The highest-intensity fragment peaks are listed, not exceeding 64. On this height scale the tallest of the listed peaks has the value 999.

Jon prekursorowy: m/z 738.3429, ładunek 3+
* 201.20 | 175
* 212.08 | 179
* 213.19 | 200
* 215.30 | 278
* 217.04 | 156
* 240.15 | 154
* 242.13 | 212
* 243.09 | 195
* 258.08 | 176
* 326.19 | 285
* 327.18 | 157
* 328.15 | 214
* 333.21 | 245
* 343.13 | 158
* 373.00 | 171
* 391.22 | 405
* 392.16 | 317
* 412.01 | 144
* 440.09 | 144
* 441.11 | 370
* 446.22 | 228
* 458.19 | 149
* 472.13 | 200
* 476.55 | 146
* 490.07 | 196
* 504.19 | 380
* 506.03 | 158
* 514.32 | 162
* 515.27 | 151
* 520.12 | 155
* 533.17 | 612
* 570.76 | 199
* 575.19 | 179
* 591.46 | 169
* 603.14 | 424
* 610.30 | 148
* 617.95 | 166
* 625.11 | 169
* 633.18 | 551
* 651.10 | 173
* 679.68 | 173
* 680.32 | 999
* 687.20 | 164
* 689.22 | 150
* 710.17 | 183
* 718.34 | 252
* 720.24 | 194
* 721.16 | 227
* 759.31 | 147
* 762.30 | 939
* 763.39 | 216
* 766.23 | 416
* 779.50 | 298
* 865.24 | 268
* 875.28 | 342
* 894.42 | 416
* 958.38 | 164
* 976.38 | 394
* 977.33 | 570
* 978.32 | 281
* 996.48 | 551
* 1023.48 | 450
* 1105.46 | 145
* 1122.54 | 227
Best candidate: YPDNIYPNMETLEELTDR
Confidence: 99%
Modified residues: none
Calculated mass: 2211.9994 Da
Matched intensity: 34%
Cleavages seen: 11 of 17
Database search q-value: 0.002
From protein: Uncharacterized phosphatase PhoE (phoE, O07617)
Position in protein: 100-117
Taxon: Bacillus subtilis
What each peak is: 391.22 = y3 | 472.13 = b4-H2O | 490.07 = b4 | 504.19 = y4 | 575.19 = a5 | 603.14 = b5 | 633.18 = y5 | 762.30 = y6 | 763.39 = y6 iso1 | 766.23 = b6 | 875.28 = y7 | 958.38 = y8-H2O | 976.38 = y8 | 977.33 = b8 | 978.32 = b8 iso1 | 1105.46 = y9

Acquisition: The sample analysed here came from Bacillus subtilis subsp. subtilis NCIB 3610 = ATCC 6051 = DSM 10. Experimental condition: strain: NCIB 3610; material: pellicle biofilm cells; time: 28 h. The digest was prepared with trypsin. Fragmentation | HCD. Low-resolution MS/MS; allow 0.5 m/z on fragment masses.